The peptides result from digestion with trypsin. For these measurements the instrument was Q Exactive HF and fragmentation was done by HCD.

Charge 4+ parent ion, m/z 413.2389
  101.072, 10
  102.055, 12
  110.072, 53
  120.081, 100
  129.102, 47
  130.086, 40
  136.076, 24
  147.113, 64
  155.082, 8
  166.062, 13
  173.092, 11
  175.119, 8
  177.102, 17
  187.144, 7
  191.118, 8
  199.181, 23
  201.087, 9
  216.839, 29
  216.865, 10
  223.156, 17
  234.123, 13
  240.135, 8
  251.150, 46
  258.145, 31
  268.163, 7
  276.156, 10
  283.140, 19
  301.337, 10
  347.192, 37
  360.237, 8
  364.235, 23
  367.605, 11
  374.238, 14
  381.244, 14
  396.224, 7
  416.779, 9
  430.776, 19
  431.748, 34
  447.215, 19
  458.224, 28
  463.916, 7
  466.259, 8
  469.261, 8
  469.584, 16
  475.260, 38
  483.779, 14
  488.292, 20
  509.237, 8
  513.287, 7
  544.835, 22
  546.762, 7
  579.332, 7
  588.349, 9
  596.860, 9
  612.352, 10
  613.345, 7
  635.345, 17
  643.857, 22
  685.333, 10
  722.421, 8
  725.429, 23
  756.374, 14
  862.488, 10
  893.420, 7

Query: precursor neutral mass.
Applying (m/z − 1.00728) × 4 yields 1648.926 Da.

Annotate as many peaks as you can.
m/z 147.113: y1 +K
m/z 276.156: y2 +E
m/z 347.192: y3 +A
m/z 643.857: y11(2+)
m/z 364.235: b3 +ILH
m/z 381.244: b6(2+) +LQR
m/z 430.776: b7(2+) +V
m/z 544.835: b9(2+) +ID
m/z 588.349: b10(2+) +S
m/z 129.102: y1-H2O
m/z 130.086: y1-NH3
m/z 258.145: y2-H2O
m/z 458.224: y4-NH3
m/z 635.345: y11-NH3(2+)
m/z 199.181: a2
m/z 101.072: imm Q
m/z 102.055: imm E
m/z 110.072: imm H

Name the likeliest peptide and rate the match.
ILHLQRVIDSQAEK
Confidence: 95%

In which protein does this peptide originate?
TNF receptor-associated factor 3 (Traf3, Q60803), residues 315 to 328.